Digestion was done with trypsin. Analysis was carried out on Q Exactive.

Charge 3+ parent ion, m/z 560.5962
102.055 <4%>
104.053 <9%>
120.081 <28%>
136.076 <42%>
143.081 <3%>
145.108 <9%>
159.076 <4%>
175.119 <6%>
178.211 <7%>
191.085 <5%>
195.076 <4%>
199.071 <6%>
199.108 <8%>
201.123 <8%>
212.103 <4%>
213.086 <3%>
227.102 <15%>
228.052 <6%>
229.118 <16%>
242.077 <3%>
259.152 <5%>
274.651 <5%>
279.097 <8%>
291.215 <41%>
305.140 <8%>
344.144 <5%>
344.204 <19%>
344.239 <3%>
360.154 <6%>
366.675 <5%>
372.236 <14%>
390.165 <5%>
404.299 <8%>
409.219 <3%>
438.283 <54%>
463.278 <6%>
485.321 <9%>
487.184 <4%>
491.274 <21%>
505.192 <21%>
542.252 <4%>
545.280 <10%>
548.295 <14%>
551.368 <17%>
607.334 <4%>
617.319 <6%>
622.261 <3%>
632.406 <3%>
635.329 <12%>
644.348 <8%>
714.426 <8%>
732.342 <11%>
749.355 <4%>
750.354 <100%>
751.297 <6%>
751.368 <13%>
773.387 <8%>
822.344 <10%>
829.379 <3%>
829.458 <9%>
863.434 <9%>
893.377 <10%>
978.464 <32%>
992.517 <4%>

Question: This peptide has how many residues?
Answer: 12 residues in total.

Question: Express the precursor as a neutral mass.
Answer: Mass (neutral) 1678.767 Da, computed as (m/z − 1.00728) × 3.

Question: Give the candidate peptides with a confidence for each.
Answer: [+42.0106]-SSMNPEYDYLFK[+144.1021] (confident)

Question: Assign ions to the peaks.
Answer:
291.215	y_1
438.283	y_2
551.368	y_3
714.426	y_4
829.458	y_5
992.517	y_6
199.071	b_2-H2O
102.055	a_1
390.165	int PEY
505.192	int PEYD
104.053	immonium M
120.081	immonium F
136.076	immonium Y
145.108	cleaved tag

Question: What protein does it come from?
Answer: Ras-related protein Rab-1A (Rab1a, P62821), residues 2 to 13.